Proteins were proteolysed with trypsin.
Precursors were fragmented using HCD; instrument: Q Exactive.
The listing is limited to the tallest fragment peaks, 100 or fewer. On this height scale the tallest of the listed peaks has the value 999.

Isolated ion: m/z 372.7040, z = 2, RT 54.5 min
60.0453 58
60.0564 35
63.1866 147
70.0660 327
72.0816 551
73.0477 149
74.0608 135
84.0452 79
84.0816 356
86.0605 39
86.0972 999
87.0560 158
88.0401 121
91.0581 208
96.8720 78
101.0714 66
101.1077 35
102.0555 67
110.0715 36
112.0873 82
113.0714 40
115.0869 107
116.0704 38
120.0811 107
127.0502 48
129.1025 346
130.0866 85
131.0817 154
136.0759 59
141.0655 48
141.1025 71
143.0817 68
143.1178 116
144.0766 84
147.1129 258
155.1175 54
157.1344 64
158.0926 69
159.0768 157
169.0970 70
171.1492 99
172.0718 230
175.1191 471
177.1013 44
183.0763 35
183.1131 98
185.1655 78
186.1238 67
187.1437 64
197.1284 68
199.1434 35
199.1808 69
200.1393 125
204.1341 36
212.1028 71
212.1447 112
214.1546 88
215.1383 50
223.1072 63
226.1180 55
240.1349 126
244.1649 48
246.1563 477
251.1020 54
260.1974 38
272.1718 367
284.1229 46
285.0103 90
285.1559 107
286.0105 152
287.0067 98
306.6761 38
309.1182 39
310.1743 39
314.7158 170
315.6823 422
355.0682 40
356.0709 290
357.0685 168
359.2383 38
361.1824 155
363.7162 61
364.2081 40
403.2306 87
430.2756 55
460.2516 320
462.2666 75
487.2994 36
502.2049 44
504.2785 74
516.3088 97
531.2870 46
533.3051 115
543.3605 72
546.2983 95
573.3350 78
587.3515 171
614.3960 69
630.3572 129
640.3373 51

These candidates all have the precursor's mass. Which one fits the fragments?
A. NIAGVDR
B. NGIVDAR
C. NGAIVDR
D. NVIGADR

Option B. Number of matched b and y ions: 3 for A, 9 for B, 5 for C and 5 for D.

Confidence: 0.99
Explained peaks: imm(V) (72.08) | imm(L/I) (86.10) | a1 (87.06) | imm(D) (88.04) | imm(R-NH3) (112.09) | a2 (144.08) | y1-NH3 (158.09) | b2 (172.07) | y1 (175.12) | y2 (246.16) | b3 (285.16) | y6-H2O++ (306.68) | y6++ (315.68) | y3 (361.18) | y4 (460.25) | y5 (573.34) | y6 (630.36)